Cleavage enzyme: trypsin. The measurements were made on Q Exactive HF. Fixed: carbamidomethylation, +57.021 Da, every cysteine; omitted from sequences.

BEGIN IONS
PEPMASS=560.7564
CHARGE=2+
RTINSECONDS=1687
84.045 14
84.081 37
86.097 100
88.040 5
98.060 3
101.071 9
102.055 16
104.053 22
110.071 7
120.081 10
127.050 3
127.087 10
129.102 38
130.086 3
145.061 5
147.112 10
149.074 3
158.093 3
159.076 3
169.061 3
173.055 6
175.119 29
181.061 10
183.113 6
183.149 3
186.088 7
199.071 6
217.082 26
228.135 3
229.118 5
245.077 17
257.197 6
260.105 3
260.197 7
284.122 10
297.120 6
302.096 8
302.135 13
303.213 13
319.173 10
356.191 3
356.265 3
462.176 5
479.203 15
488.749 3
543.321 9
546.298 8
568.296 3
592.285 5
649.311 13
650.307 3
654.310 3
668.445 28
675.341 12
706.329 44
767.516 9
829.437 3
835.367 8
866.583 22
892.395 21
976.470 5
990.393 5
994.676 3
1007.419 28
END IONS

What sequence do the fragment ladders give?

Given a precursor m/z of 560.7564 and a charge of 2+, the neutral mass equals 1119.498 Da.

y series, C-terminal residue first, counted from water plus a proton (19.018):
y1 175.119: +156.101 = R
y3 319.173: +144.054 = a gap consistent with G + S
y4 479.203: +160.030 = C(+57.02)
y5 592.285: +113.082 = L/I
y6 649.311: +57.026 = G
y7 706.329: +57.018 = G
y8 835.367: +129.038 = E
y9 892.395: +57.028 = G
y10 1007.419: +115.024 = maybe D
From the final y ion to the whole peptide (MH+): 113.09 = L/I

That gives L<gap 115.024>GEGGLC<gap 144.054>R; these steps do not settle the rest. L stands for leucine or isoleucine, which have the same mass.

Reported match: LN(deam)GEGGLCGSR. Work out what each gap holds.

115.024 = N(deam) (calculated 115.027)
144.054 = GS (calculated 144.053)
Peptide mass: 1119.498 Da (calculated).

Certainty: almost certain
Fragment annotation:
ion	m/z
E-H2O immonium	84.045
L/I immonium	86.097
E immonium	102.055
y1-NH3	158.093
y1	175.119
GGL internal	228.135
b2	229.118
N(deam)GE internal	302.096
y3	319.173
y4-NH3	462.176
y4	479.203
y5	592.285
y6	649.311
y7	706.329
y8	835.367
y9	892.395
y10-NH3	990.393
y10	1007.419